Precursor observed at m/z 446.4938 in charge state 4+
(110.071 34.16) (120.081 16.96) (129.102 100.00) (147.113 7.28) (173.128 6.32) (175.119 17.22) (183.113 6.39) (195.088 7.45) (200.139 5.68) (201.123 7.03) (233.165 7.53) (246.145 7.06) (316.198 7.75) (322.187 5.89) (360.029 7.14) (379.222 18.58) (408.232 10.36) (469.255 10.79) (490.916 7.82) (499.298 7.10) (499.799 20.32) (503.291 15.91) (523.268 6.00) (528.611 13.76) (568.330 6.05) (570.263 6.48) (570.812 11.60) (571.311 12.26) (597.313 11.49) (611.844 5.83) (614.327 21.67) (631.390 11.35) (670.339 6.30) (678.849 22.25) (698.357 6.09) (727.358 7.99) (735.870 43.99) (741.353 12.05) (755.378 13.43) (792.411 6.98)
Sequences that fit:
#1 AKLNESHRLHQFFR 99%
Elemental formula: C80H123N27O20
Calculated monoisotopic mass: 1781.9438 Da
Error: +1.3 ppm
Matched intensity: 47%
Bonds covered: 10 of 13
Stretches of unproven order: H7-H10
Annotation: imm. H = 110.071; imm. F = 120.081; y1 = 175.119; b2-NH3 = 183.113; b2 = 200.139; y2 = 322.187; y3 = 469.255; y11+++ = 490.916; y12+++ = 528.611; y8++ = 570.812; y13+++ = 571.311; y4 = 597.313; y9++ = 614.327; y10-NH3++ = 670.339; y10++ = 678.849; y11-NH3++ = 727.358; y11++ = 735.870; y12++ = 792.411

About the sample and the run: The sample was obtained from Homo sapiens. Sample conditions: material: right atrium biopsy; clinical group: mitral valve regurgitation; fraction: 6. Proteolytic enzyme: trypsin. Instrument: Q Exactive; fragmentation: HCD.